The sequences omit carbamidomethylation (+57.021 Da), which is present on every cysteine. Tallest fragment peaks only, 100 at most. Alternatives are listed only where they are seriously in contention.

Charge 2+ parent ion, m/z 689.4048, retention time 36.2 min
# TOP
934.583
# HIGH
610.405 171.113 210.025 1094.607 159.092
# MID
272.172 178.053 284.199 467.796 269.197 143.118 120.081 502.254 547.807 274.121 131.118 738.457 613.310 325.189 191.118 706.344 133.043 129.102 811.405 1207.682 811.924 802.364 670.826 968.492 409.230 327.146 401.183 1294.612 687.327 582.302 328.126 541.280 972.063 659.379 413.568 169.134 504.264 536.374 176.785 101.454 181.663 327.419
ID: AVLCPVQPIKPR
Certainty: near certain
Formula: C62H108N18O15S; Bond coverage: 7 of 11; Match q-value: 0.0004; Order taken from the database: A1-V2, P8-K10, P11-R12
Fragment annotation:
133.043 → imm. C(cam)
143.118 → a2
171.113 → b2
272.172 → y2
274.121 → internal LC
284.199 → b3
325.189 → internal PVQ
467.796 → y8 2+
541.280 → b5
547.807 → y9 2+
610.405 → y5
738.457 → y6
934.583 → y8
1094.607 → y9
1207.682 → y10

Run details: Enzyme: trypsin. Measured on Q Exactive (HCD).